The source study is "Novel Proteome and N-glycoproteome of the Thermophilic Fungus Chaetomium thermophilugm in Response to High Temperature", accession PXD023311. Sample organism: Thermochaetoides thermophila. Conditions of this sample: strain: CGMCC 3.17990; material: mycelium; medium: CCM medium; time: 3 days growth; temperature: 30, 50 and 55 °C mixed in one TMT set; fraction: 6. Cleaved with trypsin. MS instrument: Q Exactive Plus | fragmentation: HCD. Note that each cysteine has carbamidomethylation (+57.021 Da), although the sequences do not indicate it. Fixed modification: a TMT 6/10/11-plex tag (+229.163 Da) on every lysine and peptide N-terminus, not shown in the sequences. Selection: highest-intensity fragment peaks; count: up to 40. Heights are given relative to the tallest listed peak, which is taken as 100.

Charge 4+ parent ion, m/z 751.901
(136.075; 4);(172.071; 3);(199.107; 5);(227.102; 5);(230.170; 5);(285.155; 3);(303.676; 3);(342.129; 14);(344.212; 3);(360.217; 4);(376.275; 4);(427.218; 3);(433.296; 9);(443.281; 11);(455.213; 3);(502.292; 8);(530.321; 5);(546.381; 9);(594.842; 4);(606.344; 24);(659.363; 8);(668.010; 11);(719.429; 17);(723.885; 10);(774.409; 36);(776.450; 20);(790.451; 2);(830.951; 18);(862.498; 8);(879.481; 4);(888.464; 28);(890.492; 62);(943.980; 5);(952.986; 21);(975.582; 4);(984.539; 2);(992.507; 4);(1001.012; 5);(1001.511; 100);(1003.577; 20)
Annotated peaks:
  376.28 y(1)
  433.30 y(2)
  546.38 y(3)
  790.45 y(5)
  530.32 y(7)++
  594.84 y(8)++
  659.36 y(9)++
  723.89 y(10)++
  774.41 y(11)++
  830.95 y(12)++
  888.46 y(13)++
  952.99 y(14)++
  1001.51 y(15)++
  668.01 y(15)+++
  344.21 b(1)
  443.28 b(2)
  606.34 b(3)
  719.43 b(4)
  776.45 b(5)
  890.49 b(6)
  1003.58 b(7)
  943.98 y(14)-H2O++
  992.51 y(15)-H2O++
  862.50 a(6)
  975.58 a(7)
  172.07 int GN
  199.11 int PE-CO
  227.10 int PE
  285.16 int LGN
  342.13 int PED
  455.21 int LPED
  136.08 immonium Y
  230.17 cleaved tag
Interpretation: NVYLGNLPEDITEEEIREDLGK - 99%
Matched intensity: 95%
Cleavages seen: 19 of 21
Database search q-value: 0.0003
Species: Chaetomium thermophilum
Order not fixed by the main ion series: I16-R17, E18-D19